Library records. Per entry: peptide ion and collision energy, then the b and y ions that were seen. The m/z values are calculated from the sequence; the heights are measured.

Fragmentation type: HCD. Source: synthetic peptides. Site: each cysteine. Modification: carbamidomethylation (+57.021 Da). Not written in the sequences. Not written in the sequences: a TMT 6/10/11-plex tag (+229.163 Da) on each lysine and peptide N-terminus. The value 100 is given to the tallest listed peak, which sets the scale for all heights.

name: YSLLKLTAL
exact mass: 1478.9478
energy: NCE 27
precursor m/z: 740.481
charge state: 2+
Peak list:
304.187 (2) [y3]
393.234 (24) [b1]
480.266 (8) [b2]
532.349 (20) [b5^2]
588.891 (61) [b6^2]
593.350 (10) [b3]
639.415 (93) [b7^2]
674.934 (100) [b8^2]
706.434 (10) [b4]
774.529 (11) [y5]
887.613 (7) [y6]
1000.697 (3) [y7]
1087.729 (9) [y8]

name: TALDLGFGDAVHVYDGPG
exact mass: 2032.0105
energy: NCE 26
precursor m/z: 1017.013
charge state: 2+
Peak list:
607.272 (7) [y6]
630.366 (21) [b4]
713.880 (79) [b12^2]
743.450 (7) [b5]
744.331 (21) [y7]
763.414 (79) [b13^2]
844.946 (36) [b14^2]
902.459 (100) [b15^2]
930.970 (43) [b16^2]
1119.588 (7) [b9]
1190.625 (7) [b10]
1289.694 (21) [b11]
1403.659 (7) [y14]
1426.753 (7) [b12]

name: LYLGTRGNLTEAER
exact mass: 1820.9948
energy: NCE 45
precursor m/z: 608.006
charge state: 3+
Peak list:
175.119 (100) [y1]
304.162 (7) [y2]
343.254 (53) [b1]
375.199 (33) [y3]
467.290 (3) [b6^2]
504.241 (11) [y4]
506.318 (62) [b2]
523.273 (2) [y9^2]
552.822 (21) [b8^2]
605.289 (23) [y5]
609.364 (5) [b9^2]
619.402 (23) [b3]
658.849 (4) [y12^2]
659.888 (4) [b10^2]
676.423 (21) [b4]
718.373 (13) [y6]
724.409 (13) [b11^2]
740.381 (6) [y13^2]
759.927 (2) [b12^2]
777.471 (10) [b5]
824.449 (5) [b13^2]
832.416 (10) [y7]
889.437 (28) [y8]

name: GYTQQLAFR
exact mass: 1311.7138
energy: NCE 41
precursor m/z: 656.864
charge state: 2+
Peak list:
175.119 (100) [y1]
287.192 (35) [b1]
322.187 (15) [y2]
393.224 (16) [y3]
450.255 (50) [b2]
506.309 (14) [y4]
551.303 (56) [b3]
634.367 (10) [y5]
679.361 (85) [b4]
762.426 (13) [y6]
807.420 (90) [b5]
863.473 (13) [y7]
920.504 (22) [b6]
991.541 (9) [b7]
1026.537 (8) [y8]

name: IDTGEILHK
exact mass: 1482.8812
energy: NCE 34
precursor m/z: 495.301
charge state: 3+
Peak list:
257.171 (100) [y2^2]
313.713 (23) [y3^2]
343.254 (4) [b1]
370.255 (7) [y4^2]
376.276 (66) [y1]
458.281 (11) [b2]
513.335 (79) [y2]
513.811 (5) [y7^2]
554.814 (2) [b8^2]
559.329 (4) [b3]
571.324 (2) [y8^2]
616.350 (12) [b4]
626.419 (18) [y3]
739.503 (2) [y4]
745.393 (63) [b5]
858.477 (30) [b6]
971.561 (13) [b7]

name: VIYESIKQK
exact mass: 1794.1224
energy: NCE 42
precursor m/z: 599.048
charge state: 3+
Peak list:
329.239 (64) [b1]
376.276 (100) [y1]
431.300 (5) [y3^2]
442.323 (35) [b2]
487.842 (5) [y4^2]
504.334 (27) [y2]
531.358 (13) [y5^2]
595.879 (14) [y6^2]
605.386 (11) [b3]
646.405 (8) [b7^2]
677.411 (19) [y7^2]
710.434 (4) [b8^2]
733.953 (24) [y8^2]
734.429 (29) [b4]
861.592 (7) [y3]
934.545 (6) [b6]
974.676 (3) [y4]
1061.708 (5) [y5]
1190.751 (5) [y6]
1353.814 (4) [y7]

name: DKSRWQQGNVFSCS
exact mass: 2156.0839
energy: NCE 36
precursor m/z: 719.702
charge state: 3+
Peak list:
106.050 (3) [y1]
266.081 (30) [y2]
345.197 (7) [b1]
353.113 (7) [y3]
473.298 (3) [b4^2]
500.181 (1) [y4]
566.337 (1) [b5^2]
630.367 (4) [b6^2]
694.396 (5) [b7^2]
722.907 (7) [b8^2]
779.928 (100) [b9^2]
829.462 (39) [b10^2]
902.997 (15) [b11^2]
946.513 (7) [b12^2]

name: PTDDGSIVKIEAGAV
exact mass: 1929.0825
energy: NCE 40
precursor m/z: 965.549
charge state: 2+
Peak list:
428.271 (18) [b2]
543.298 (91) [b3]
658.325 (100) [b4]
686.398 (86) [b9^2]
715.346 (12) [b5]
742.940 (28) [b10^2]
802.378 (53) [b6]
807.461 (61) [b11^2]
842.980 (25) [b12^2]
871.490 (26) [b13^2]
915.462 (48) [b7]
916.567 (28) [y7]
1014.531 (37) [b8]
1015.635 (16) [y8]
1128.719 (8) [y9]
1272.772 (10) [y11]

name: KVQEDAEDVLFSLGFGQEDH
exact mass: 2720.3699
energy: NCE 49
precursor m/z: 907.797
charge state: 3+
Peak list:
156.077 (74) [y1]
271.104 (25) [y2]
294.218 (11) [b1^2]
343.752 (7) [b2^2]
400.146 (7) [y3]
407.781 (13) [b3^2]
472.302 (10) [b4^2]
529.816 (79) [b5^2]
565.335 (13) [b6^2]
585.226 (5) [y5]
587.428 (18) [b1]
629.856 (16) [b7^2]
686.497 (5) [b2]
687.369 (100) [b8^2]
732.295 (1) [y6]
736.904 (7) [b9^2]
789.316 (2) [y7]
814.555 (3) [b3]
943.598 (2) [b4]
1058.625 (7) [b5]
1129.662 (1) [b6]
1258.704 (1) [b7]
1373.731 (7) [b8]

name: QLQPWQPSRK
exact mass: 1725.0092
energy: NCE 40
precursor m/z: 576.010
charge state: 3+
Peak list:
266.692 (2) [y2^2]
358.229 (57) [b1]
358.734 (12) [y4^2]
376.276 (31) [y1]
422.764 (2) [y5^2]
471.313 (49) [b2]
515.803 (2) [y6^2]
532.377 (2) [y2]
564.330 (33) [y7^2]
599.371 (100) [b3]
628.359 (9) [y8^2]
675.878 (3) [b9^2]
684.901 (45) [y9^2]
696.424 (4) [b4]
716.462 (22) [y4]
844.520 (6) [y5]
882.503 (11) [b5]
1010.562 (8) [b6]
1030.599 (6) [y6]
1127.652 (50) [y7]
1194.647 (3) [b8]
1255.711 (6) [y8]
1350.748 (1) [b9]
1368.795 (5) [y9]

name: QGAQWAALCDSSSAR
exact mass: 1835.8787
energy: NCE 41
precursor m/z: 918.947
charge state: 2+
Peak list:
175.119 (53) [y1]
246.156 (9) [y2]
333.188 (8) [y3]
358.229 (44) [b1]
415.250 (40) [b2]
420.220 (9) [y4]
486.287 (42) [b3]
507.252 (100) [y5]
614.346 (68) [b4]
622.279 (9) [y6]
782.310 (6) [y7]
800.425 (23) [b5]
871.462 (25) [b6]
895.394 (6) [y8]
942.500 (19) [b7]
966.431 (8) [y9]
1037.468 (10) [y10]
1055.583 (4) [b8]
1223.547 (6) [y11]
1330.641 (1) [b10]
1351.606 (2) [y12]
1422.643 (1) [y13]
1479.665 (5) [y14]

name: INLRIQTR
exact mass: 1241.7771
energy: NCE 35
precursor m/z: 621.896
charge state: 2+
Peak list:
175.119 (100) [y1]
276.167 (13) [y2]
343.254 (49) [b1]
363.745 (16) [b4^2]
393.751 (4) [y6^2]
404.225 (15) [y3]
420.287 (5) [b5^2]
450.772 (5) [y7^2]
457.297 (60) [b2]
484.316 (13) [b6^2]
517.309 (29) [y4]
534.840 (24) [b7^2]
570.381 (38) [b3]
726.482 (14) [b4]
786.494 (5) [y6]
839.566 (5) [b5]
900.537 (13) [y7]
967.625 (6) [b6]